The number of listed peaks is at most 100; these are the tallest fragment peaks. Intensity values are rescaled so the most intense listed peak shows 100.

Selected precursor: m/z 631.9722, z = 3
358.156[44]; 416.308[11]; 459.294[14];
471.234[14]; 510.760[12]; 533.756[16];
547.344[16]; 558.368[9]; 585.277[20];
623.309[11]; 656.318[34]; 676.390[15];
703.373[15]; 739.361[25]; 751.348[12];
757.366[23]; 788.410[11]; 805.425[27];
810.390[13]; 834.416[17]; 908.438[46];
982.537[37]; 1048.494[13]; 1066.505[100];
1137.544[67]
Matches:
1. GHYLNATAGTCEEMIKR [50%]
2. GHYLNATAGTCEEMLKR [50%]
The I/L forms fit the peaks equally well.
Ion assignments for the leading candidate: 358.156 -> b3, 471.234 -> b4, 533.756 -> y9++, 547.344 -> y4, 585.277 -> b5, 656.318 -> b6, 676.390 -> y5, 739.361 -> b7-H2O, 757.366 -> b7, 788.410 -> y6-NH3, 805.425 -> y6, 810.390 -> b8-H2O, 908.438 -> y7, 1048.494 -> y9-H2O, 1066.505 -> y9, 1137.544 -> y10

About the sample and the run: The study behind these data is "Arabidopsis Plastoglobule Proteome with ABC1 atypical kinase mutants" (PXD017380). This one is from Arabidopsis thaliana. Experimental condition: strain: Col-0; time: 2.5 weeks growth; medium: soil, 16 hour photoperiod. Digestion was done with trypsin. The spectra were recorded on Q Exactive.